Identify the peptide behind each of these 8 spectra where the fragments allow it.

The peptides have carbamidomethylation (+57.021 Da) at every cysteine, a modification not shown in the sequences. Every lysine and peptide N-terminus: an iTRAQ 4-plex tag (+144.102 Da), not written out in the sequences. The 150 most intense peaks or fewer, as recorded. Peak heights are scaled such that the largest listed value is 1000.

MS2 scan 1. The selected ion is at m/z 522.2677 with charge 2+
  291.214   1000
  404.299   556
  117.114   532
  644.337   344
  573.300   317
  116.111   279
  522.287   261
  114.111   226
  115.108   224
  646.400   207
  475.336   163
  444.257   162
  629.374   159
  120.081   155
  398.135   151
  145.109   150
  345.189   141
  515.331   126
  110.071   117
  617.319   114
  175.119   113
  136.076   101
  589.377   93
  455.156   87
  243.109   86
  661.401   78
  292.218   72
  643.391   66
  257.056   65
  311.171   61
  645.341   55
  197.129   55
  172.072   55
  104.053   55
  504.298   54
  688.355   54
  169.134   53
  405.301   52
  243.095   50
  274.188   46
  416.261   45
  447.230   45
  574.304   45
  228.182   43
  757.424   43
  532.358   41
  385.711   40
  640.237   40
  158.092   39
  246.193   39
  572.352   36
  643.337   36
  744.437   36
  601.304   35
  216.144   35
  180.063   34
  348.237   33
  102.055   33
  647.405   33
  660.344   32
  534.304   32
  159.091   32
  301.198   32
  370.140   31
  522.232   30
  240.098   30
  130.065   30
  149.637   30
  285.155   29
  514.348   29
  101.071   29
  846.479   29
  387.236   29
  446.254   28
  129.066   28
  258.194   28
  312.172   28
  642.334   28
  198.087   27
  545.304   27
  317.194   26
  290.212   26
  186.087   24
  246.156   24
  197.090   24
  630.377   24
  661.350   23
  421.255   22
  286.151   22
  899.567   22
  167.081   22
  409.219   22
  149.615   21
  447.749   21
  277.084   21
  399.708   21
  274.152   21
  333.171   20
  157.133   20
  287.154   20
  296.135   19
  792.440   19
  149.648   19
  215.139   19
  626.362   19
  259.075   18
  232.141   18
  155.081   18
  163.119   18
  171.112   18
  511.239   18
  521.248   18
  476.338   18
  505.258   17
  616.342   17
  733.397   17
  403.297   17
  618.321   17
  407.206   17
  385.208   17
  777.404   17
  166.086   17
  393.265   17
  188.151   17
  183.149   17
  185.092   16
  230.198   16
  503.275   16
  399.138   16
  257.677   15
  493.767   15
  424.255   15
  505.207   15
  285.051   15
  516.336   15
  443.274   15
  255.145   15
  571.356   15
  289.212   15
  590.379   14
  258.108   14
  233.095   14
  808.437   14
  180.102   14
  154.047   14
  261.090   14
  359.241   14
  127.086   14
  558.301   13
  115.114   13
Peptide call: none found
Neutral mass: 1042.521 Da

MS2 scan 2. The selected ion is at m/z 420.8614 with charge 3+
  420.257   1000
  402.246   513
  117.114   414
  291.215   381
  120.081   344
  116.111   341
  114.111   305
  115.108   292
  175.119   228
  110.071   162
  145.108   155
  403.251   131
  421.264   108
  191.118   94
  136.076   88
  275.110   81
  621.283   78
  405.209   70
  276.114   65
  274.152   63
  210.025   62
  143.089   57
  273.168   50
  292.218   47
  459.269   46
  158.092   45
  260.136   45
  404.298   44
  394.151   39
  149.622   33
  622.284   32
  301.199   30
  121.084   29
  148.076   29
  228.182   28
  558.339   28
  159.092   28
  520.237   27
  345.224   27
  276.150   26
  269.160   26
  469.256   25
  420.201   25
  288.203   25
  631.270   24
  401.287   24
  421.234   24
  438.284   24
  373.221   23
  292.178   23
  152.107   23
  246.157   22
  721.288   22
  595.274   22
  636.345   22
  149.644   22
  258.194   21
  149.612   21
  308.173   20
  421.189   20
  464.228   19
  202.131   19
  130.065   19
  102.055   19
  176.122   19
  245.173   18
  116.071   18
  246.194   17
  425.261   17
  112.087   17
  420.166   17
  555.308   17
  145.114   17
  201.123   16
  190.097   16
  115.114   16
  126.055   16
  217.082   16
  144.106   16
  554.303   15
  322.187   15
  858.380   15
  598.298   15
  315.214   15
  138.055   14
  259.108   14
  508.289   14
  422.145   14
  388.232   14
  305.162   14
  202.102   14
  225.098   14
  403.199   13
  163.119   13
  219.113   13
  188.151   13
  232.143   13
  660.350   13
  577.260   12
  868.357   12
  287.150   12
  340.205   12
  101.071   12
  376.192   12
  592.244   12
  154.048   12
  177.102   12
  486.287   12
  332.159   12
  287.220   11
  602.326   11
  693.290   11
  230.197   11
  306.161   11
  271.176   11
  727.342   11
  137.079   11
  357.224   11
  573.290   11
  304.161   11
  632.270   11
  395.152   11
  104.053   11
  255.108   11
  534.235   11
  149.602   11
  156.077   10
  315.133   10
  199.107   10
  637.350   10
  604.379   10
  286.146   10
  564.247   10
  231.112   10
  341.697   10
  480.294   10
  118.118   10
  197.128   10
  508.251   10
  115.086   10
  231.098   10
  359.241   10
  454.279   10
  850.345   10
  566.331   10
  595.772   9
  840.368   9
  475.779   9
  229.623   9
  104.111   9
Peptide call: unassigned
Neutral mass: 1259.562 Da

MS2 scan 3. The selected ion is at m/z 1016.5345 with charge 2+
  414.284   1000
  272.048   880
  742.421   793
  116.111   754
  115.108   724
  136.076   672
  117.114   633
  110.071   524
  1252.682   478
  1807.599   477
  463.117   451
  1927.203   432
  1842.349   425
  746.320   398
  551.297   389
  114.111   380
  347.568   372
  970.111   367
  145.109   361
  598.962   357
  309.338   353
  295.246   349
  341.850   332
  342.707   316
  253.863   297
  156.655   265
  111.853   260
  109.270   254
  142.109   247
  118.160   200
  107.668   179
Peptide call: not identified
Neutral mass: 2031.054 Da

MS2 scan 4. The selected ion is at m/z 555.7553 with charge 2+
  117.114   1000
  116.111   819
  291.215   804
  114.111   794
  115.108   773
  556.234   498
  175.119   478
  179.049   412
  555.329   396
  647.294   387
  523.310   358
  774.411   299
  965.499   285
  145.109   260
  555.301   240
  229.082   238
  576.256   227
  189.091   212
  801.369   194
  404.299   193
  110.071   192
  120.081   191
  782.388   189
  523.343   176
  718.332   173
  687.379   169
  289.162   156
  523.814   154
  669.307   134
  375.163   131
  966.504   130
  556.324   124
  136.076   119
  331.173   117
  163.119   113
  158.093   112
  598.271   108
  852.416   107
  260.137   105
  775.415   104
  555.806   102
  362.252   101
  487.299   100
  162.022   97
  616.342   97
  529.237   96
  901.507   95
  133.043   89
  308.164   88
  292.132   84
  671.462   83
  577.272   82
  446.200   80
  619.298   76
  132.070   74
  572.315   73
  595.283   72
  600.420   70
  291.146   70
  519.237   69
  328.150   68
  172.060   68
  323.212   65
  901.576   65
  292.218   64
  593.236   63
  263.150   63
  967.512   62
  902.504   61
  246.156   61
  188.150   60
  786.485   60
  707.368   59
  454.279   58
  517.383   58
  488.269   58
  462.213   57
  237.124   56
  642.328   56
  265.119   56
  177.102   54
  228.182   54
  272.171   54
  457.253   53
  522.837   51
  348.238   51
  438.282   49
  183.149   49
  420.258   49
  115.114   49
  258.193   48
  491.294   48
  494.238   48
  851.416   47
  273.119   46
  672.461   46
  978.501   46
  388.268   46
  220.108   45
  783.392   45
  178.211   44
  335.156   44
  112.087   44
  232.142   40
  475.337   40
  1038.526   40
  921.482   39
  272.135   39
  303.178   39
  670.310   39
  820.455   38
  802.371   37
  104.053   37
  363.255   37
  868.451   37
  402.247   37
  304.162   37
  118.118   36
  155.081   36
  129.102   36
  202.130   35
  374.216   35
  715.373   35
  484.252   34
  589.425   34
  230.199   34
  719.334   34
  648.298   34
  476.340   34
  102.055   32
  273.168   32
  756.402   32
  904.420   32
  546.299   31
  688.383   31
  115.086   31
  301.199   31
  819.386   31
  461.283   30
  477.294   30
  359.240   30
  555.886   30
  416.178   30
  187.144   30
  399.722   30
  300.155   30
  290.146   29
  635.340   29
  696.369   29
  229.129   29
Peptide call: not identified
Neutral mass: 1109.496 Da

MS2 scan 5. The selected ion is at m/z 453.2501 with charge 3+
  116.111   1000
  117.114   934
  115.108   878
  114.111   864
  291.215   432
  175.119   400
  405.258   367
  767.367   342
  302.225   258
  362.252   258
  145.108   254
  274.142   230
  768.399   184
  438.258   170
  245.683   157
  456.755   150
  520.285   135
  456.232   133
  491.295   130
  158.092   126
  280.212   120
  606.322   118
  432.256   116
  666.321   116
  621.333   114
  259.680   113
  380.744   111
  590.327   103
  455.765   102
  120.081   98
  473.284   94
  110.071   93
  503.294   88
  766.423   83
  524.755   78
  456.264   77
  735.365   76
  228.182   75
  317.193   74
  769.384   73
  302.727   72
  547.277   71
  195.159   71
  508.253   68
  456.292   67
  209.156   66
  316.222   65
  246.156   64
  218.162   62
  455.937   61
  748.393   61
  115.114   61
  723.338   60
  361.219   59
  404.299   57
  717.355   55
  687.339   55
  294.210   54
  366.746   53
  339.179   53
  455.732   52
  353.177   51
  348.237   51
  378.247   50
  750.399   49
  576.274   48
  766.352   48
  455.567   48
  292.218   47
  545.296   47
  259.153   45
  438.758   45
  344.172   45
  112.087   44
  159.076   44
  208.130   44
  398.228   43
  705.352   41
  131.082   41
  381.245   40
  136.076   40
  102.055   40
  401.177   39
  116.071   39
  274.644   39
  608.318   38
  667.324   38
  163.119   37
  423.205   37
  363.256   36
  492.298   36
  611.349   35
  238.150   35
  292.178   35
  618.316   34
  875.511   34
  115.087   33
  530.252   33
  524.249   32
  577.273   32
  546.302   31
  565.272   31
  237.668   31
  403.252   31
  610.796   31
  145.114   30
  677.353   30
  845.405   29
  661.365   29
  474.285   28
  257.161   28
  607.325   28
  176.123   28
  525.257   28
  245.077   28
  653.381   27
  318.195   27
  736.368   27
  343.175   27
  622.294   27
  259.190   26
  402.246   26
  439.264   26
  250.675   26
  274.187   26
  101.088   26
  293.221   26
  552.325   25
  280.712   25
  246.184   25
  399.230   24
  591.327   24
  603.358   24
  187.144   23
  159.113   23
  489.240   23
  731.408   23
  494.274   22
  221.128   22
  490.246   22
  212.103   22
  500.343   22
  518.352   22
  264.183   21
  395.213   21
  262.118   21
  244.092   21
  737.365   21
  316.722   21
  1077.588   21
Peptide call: unassigned
Neutral mass: 1356.728 Da

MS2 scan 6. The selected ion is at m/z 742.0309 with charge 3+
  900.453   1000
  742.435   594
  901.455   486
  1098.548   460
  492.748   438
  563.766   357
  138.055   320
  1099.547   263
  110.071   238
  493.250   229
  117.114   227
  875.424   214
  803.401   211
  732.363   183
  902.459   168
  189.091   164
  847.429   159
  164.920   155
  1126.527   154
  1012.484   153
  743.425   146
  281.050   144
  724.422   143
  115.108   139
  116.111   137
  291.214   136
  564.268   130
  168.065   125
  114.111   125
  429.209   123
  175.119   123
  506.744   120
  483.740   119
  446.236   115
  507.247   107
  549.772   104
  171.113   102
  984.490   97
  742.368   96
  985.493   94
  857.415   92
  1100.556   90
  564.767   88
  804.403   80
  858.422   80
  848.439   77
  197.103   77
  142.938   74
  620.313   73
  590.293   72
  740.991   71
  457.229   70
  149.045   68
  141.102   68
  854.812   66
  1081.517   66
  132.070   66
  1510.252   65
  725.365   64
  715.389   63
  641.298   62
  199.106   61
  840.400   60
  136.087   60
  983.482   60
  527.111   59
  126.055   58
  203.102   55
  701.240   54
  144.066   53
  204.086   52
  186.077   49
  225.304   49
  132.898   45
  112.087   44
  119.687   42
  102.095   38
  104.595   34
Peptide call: unidentified
Neutral mass: 2223.071 Da

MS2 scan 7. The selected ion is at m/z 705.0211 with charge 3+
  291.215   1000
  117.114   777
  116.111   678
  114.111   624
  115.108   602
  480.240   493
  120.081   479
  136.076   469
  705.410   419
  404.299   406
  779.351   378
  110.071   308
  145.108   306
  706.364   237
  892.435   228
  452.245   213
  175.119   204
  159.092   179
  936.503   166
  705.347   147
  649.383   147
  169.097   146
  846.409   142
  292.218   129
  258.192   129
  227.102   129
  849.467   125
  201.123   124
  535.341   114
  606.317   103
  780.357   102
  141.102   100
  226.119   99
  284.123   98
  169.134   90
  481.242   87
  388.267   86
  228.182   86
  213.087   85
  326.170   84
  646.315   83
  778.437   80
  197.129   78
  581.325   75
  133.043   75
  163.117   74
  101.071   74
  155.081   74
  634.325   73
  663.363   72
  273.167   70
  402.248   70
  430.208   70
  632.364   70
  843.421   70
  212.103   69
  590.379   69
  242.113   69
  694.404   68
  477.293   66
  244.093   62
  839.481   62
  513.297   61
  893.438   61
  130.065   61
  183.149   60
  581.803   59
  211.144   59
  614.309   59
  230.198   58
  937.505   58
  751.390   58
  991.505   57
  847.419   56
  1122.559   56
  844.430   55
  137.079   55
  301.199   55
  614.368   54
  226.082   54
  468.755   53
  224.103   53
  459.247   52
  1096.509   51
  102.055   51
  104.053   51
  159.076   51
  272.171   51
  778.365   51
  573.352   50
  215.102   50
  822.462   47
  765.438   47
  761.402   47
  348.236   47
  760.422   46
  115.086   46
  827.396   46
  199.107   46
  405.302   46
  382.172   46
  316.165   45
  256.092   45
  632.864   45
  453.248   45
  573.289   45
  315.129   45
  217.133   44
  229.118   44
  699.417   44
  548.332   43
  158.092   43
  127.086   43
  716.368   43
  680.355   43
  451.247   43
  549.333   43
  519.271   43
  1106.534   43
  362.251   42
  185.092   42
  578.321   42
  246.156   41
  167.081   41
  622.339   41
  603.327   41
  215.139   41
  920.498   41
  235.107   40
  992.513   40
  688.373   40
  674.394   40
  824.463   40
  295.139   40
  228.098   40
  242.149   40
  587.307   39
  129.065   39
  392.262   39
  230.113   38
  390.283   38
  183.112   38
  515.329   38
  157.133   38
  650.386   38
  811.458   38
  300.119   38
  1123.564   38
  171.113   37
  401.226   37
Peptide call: no reliable match
Neutral mass: 2112.041 Da

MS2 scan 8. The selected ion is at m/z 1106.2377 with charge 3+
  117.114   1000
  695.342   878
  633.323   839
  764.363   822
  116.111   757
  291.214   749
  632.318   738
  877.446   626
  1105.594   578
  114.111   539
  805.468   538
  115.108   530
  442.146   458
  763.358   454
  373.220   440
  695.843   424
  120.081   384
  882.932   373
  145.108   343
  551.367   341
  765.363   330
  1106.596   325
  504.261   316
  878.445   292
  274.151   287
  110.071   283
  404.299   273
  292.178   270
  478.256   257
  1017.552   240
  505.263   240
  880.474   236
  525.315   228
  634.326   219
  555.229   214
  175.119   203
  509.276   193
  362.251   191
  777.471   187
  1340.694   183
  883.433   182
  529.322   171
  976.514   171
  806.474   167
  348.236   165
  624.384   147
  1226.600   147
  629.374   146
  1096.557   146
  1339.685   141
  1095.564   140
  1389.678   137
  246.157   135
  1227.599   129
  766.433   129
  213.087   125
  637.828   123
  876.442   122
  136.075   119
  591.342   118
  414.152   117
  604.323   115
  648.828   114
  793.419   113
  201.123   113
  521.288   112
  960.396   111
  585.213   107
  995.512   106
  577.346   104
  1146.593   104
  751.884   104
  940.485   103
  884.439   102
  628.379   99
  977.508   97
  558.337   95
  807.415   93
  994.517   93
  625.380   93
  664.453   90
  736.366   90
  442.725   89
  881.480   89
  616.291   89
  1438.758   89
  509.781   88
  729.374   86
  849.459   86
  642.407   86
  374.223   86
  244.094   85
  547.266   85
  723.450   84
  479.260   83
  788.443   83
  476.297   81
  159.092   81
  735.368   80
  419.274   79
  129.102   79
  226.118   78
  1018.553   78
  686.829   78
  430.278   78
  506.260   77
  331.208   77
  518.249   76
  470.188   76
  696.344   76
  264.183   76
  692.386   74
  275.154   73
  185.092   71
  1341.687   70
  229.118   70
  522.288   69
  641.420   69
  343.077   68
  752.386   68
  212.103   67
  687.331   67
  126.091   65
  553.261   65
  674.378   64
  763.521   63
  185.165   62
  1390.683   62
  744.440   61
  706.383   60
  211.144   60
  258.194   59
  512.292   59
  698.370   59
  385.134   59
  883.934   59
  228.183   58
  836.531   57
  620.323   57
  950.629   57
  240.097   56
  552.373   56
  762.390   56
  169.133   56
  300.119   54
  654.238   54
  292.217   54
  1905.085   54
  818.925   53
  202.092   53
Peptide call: no reliable match
Neutral mass: 3315.691 Da

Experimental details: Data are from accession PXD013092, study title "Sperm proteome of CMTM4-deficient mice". The sample was prepared from Mus musculus. Sample conditions: material: sperm; itraq mix: Cmtm4 knockout and wild type. Protease used: trypsin. For these measurements the instrument was Q Exactive.